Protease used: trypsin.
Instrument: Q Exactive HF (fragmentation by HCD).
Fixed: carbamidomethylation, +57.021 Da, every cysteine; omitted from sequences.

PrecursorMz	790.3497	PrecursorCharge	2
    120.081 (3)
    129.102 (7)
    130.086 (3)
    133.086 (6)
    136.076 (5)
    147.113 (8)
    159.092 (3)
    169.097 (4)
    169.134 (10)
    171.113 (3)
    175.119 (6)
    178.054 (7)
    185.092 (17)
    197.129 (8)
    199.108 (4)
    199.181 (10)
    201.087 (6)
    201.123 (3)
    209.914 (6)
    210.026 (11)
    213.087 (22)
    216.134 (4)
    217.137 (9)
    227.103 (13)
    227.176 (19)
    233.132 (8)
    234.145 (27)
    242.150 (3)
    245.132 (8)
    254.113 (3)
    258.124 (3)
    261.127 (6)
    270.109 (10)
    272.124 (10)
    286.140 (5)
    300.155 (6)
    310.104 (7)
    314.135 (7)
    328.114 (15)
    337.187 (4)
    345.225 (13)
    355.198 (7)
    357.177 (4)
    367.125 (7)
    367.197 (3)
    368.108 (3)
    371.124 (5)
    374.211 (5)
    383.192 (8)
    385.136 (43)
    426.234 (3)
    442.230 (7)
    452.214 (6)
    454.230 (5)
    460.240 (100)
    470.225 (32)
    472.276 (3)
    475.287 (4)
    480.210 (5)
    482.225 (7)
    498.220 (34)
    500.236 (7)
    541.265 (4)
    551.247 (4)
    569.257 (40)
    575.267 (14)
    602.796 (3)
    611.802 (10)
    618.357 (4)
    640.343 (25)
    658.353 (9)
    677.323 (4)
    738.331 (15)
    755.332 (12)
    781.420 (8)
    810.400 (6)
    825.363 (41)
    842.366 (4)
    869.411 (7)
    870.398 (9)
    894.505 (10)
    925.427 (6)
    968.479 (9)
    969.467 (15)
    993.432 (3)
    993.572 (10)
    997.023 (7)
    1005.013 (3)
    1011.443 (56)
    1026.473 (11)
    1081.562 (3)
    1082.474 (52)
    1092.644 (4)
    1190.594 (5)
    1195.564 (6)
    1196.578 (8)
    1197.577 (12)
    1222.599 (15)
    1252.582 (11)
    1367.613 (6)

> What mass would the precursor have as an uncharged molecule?
1578.685 Da, the result of (m/z minus 1.00728) times 2.

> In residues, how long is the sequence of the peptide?
14 residues long.

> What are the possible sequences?
DPDGLAWSYDPESK (confidence 99%)

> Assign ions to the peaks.
147.113 [y1 +K], 234.145 [y2 +S], 460.240 [y4 +PE], 575.267 [y5 +D], 738.331 [y6 +Y], 825.363 [y7 +S], 1011.443 [y8 +W], 1082.474 [y9 +A], 1195.564 [y10 +L], 1252.582 [y11 +G], 1367.613 [y12 +D], 213.087 [b2 +DP], 328.114 [b3 +D], 385.136 [b4 +G], 498.220 [b5 +L], 569.257 [b6 +A], 755.332 [b7 +W], 842.366 [b8 +S], 129.102 [y1-H2O], 130.086 [y1-NH3], 216.134 [y2-H2O], 442.230 [y4-H2O], 993.432 [y8-H2O], 310.104 [b3-H2O], 367.125 [b4-H2O], 480.210 [b5-H2O], 551.247 [b6-H2O], 185.092 [a2], 470.225 [a5], 541.265 [a6], 171.113 [internal GL], 199.108 [internal PE-CO], 227.103 [internal PE], 242.150 [internal GLA], 258.124 [internal AW], 270.109 [internal PDG], 286.140 [internal DGL], 314.135 [internal PES], 357.177 [internal DGLA], 383.192 [internal PDGL], 454.230 [internal PDGLA], 136.076 [immonium Y], 159.092 [immonium W]

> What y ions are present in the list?
y1, y2, y4, y5, y6, y7, y8, y9, y10, y11 and y12.

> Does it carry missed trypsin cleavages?
There are none.